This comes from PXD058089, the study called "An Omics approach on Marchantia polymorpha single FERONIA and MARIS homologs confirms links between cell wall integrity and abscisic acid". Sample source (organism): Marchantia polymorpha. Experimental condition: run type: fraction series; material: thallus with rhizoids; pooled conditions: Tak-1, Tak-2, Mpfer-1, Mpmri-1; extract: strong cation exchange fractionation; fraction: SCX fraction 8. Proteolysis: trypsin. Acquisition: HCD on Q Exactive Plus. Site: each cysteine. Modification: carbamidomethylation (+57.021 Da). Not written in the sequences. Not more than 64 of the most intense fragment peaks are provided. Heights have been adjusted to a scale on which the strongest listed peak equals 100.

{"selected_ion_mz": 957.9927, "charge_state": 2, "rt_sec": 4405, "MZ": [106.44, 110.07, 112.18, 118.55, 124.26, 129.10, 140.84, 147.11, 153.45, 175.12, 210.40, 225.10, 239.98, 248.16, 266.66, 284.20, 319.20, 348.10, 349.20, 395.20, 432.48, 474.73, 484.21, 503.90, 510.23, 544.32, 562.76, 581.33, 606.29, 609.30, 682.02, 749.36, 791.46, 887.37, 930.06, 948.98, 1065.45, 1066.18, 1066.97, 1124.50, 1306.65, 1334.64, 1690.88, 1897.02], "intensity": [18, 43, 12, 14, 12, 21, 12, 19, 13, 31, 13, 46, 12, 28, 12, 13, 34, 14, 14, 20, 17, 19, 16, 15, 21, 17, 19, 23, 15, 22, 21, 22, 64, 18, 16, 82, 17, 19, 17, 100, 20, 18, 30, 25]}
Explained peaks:
- 147.11: y1 +K
- 248.16: y2 +T
- 319.20: y3 +A
- 581.33: y5 +YV
- 791.46: y7 +PL
- 1690.88: y15
- 225.10: b2 +HS
- 395.20: b4 +GI
- 510.23: b5 +D
- 609.30: b6 +V
- 1124.50: b10
- 562.76: b10^2+
- 1334.64: b12 +PL
- 749.36: b13^2+ +Y
- 129.10: y1-18
- 1306.65: a12
- 948.98: p-18^2+
- 110.07: immonium H
Leading candidate: HSGIDVQCQVPLYVATK (0.99)
Modified residues: only the fixed ones
Mass error: +2.0 ppm
Share of listed intensity explained: 60%
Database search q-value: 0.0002
Taxon: Marchantia polymorpha
Measured neutral mass: 1913.971 Da